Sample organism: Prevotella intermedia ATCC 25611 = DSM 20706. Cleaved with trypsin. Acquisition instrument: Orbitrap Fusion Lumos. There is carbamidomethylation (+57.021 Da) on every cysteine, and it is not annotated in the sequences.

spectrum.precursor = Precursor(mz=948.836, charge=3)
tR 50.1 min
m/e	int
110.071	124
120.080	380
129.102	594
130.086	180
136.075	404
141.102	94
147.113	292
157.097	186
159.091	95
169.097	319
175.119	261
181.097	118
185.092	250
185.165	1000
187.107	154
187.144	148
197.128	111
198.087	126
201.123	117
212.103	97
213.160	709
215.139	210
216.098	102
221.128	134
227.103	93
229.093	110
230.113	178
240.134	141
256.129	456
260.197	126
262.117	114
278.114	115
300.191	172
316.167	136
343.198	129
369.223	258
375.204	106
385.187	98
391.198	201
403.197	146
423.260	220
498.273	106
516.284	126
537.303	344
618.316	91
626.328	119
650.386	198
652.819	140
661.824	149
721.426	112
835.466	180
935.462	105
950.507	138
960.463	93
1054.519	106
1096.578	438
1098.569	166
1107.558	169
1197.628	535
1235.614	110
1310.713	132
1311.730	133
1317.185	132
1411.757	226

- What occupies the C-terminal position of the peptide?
  K, that is, lysine.

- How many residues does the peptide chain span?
  A total of 26 residues.

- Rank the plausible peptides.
  LVSPAFSLKGM(ox)NTATLTFNNALNYLK (99%)

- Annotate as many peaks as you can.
  m/z 147.113: y1
m/z 260.197: y2
m/z 423.260: y3
m/z 537.303: y4
m/z 650.386: y5
m/z 721.426: y6
m/z 835.466: y7
m/z 1096.578: y9
m/z 1197.628: y10
m/z 1310.713: y11
m/z 1411.757: y12
m/z 213.160: b2
m/z 300.191: b3
m/z 129.102: y1-H2O
m/z 130.086: y1-NH3
m/z 185.165: a2
m/z 141.102: internal-PA-CO
m/z 157.097: internal-SP-CO
m/z 169.097: internal-PA
m/z 185.092: internal-SP
m/z 187.107: internal-VS
m/z 187.144: internal-TL-CO
m/z 197.128: internal-TL-H2O
m/z 198.087: internal-NT-H2O
m/z 201.123: internal-SL
m/z 215.139: internal-TL
m/z 216.098: internal-NT
m/z 229.093: internal-NN
m/z 256.129: internal-SPA
m/z 262.117: internal-FN
m/z 278.114: internal-NY
m/z 316.167: internal-PAF
m/z 391.198: internal-LNY
m/z 403.197: internal-SPAF
m/z 516.284: internal-PAFSL
m/z 120.080: immonium F
m/z 136.075: immonium Y

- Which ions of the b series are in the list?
  b2 and b3.

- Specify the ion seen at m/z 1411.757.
  Identity of m/z 1411.757: y12 - the last 12 residues (TLTFNNALNYLK), charge 1+.

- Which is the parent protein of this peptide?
  DNA-binding protein (CTI16_05015, A0AAJ3RKI0), residues 226 to 251; it is shared, with other genes numbering 1.